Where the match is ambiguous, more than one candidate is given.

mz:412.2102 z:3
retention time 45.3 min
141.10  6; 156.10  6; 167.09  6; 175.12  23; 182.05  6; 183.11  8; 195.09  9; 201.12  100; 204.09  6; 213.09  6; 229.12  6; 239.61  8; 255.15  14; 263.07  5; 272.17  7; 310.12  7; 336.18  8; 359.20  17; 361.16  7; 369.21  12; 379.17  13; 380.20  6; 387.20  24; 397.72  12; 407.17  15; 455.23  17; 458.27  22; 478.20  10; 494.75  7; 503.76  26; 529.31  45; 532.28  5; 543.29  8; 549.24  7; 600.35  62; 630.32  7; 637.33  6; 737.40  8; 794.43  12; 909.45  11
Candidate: DLPDGHAAVSPR
P(correct): 0.99
PTMs: none | Molecular formula: C52H83N17O18 | Mass error: -1.2 ppm | Explained intensity: 79% | Bonds covered: 10 of 11 | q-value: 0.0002 | Protein: Calmodulin regulated spectrin-associated protein family, member 3 (Camsap3, A0A8I6AHT4) | Species: Rattus norvegicus | Neutral mass: 1233.609 Da
Marked peaks:
141.10  6 ?; 156.10  6 ?; 167.09  6 internal-GH-CO; 175.12  23 y1; 182.05  6 ?; 183.11  8 ?; 195.09  9 internal-GH; 201.12  100 a2; 204.09  6 ?; 213.09  6 internal-PD; 229.12  6 b2; 239.61  8 ?; 255.15  14 y2-NH3; 263.07  5 ?; 272.17  7 y2; 310.12  7 internal-DGH; 336.18  8 y10³⁺; 359.20  17 y3; 361.16  7 ?; 369.21  12 y7²⁺; 379.17  13 ?; 380.20  6 ?; 387.20  24 ?; 397.72  12 y8²⁺; 407.17  15 internal-PDGH; 455.23  17 y9²⁺; 458.27  22 y4; 478.20  10 internal-PDGHA; 494.75  7 y10-H2O²⁺; 503.76  26 y10²⁺; 529.31  45 y5; 532.28  5 ?; 543.29  8 ?; 549.24  7 internal-PDGHAA; 600.35  62 y6; 630.32  7 ?; 637.33  6 ?; 737.40  8 y7; 794.43  12 y8; 909.45  11 y9

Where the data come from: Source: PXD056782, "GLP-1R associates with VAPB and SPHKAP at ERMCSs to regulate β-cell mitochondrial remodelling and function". The analysed material came from Rattus norvegicus. Protein cleavage by trypsin. Run on Q Exactive, fragmented with HCD.